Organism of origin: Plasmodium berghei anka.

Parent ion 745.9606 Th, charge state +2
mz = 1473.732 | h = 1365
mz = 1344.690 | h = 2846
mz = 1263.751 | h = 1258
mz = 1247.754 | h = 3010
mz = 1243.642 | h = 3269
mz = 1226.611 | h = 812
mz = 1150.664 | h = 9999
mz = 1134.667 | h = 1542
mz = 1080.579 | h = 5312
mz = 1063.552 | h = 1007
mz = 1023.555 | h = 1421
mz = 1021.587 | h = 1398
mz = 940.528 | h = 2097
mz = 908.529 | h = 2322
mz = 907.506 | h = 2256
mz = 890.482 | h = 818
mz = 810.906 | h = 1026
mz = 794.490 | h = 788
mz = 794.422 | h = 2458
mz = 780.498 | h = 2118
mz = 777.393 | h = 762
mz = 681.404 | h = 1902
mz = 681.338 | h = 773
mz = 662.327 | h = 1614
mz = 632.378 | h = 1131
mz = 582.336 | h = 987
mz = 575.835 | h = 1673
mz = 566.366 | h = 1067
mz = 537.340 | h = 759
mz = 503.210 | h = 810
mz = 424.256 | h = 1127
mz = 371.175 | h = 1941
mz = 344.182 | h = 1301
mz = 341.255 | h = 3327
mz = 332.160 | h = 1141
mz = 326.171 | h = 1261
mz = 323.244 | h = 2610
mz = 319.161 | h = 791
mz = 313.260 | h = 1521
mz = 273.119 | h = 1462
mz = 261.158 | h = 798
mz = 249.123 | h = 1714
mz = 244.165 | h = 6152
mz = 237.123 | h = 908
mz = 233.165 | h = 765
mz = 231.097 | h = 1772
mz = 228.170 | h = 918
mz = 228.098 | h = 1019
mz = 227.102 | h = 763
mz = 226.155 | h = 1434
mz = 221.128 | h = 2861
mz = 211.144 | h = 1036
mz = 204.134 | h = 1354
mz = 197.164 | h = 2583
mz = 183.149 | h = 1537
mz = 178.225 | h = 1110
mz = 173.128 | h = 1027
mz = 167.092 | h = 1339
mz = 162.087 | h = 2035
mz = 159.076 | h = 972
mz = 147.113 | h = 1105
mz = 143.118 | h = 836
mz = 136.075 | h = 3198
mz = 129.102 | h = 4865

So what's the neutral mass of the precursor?
The value is 1489.907 Da, the product of (m/z − 1.00728) and 2.

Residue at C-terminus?
Lysine, i.e. K.

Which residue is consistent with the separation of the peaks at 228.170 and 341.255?
The gap equals 113.085 and corresponds to leucine or isoleucine (L/I), which has a residue mass of 113.084.

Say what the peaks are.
{"147.113": "y1 +K", "244.165": "y2 +P", "780.498": "y7", "940.528": "y8 +C(+57.02)", "1150.664": "y10 +PI", "575.835": "y10²⁺", "1263.751": "y11 +I", "632.378": "y11²⁺", "228.170": "b2 +KV", "341.255": "b3 +I", "1021.587": "b9", "1134.667": "b10 +L", "1247.754": "b11 +L", "129.102": "y1-H2O", "226.155": "y2-H2O", "211.144": "b2-NH3", "323.244": "b3-H2O", "313.260": "a3", "371.175": "int PIC(+57.02)", "424.256": "int PVNL", "537.340": "int PVNLL", "681.338": "int PIC(+57.02)PVN"}

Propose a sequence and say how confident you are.
KVIPIC(+57.02)PVNLLPK (99%)